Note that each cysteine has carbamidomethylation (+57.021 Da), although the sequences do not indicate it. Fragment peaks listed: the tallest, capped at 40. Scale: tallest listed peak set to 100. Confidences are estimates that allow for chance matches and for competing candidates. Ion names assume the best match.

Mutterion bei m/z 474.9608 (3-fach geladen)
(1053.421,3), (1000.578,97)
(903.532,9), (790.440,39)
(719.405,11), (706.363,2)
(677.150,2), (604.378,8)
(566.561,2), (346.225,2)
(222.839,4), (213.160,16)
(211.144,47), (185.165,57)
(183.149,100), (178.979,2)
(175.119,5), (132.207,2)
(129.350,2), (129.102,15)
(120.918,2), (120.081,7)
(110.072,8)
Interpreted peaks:
175.119 → y1 +R
604.378 → y5
719.405 → y6 +D
790.440 → y7 +A
903.532 → y8 +L
1000.578 → y9 +P
213.160 → b2 +LV
185.165 → a2
183.149 → internal PL-CO
211.144 → internal PL
Possible identities:
* LVPLPLADSTKIR [confident, 99%]
Chemical formula: C65H115N17O18 | Calculated monoisotopic mass: 1421.8606 Da | Error: -0.0 ppm | Matched intensity: 88% | Backbone bonds with an ion: 7 of 12 | Precursor neutral mass: 1421.861 Da | Residues the ladder does not order: L1-V2, P3-L4, S9-I12

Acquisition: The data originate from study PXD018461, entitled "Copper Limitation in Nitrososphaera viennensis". The sample comes from Nitrososphaera viennensis EN76. Recorded for this sample: strain: EN76; material: cells; treatment: copper limitation (TETA chelator); time: 13 days; extract: TRIzol protein extract. Proteolytic enzyme: trypsin. Instrument | Q Exactive Plus. Fragments with a clear isotope pattern were recalculated as singly charged ions.